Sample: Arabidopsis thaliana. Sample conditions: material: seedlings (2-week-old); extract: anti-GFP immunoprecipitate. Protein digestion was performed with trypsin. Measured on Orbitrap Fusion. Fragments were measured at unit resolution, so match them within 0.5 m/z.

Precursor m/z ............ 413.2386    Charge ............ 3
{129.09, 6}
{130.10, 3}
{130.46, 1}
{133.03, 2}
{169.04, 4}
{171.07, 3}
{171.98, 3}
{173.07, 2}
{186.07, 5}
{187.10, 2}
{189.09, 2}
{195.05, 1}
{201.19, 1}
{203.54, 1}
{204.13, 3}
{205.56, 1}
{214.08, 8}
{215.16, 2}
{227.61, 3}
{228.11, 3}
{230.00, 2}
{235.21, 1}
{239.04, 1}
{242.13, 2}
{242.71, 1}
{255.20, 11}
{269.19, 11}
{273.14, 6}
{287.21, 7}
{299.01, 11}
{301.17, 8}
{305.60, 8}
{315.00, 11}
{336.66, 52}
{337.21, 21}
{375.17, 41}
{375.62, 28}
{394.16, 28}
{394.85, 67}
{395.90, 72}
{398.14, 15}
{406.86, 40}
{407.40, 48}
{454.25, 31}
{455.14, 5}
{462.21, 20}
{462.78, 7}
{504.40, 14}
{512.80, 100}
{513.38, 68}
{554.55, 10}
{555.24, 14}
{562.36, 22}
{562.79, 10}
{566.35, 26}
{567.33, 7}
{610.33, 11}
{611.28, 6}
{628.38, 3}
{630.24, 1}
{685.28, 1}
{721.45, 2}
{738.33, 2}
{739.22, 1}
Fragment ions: y1-18 (129.09), y3^2 (171.07), y2 (204.13), b3 (214.08), y4^2 (227.61), y6^2 or b6-18^2 (305.60), b4 or b6^2 (315.00), y10^3 (375.17), precursor-18^3 (407.40), y4 (454.25), y4+i (455.14), y8^2 (462.21), y9^2 (512.80), y10^2 (562.36), y6 (610.33), b6 (628.38)
Likeliest peptide: GGVTK[Carbamidomethyl]QGVLHGK (prob. 75%)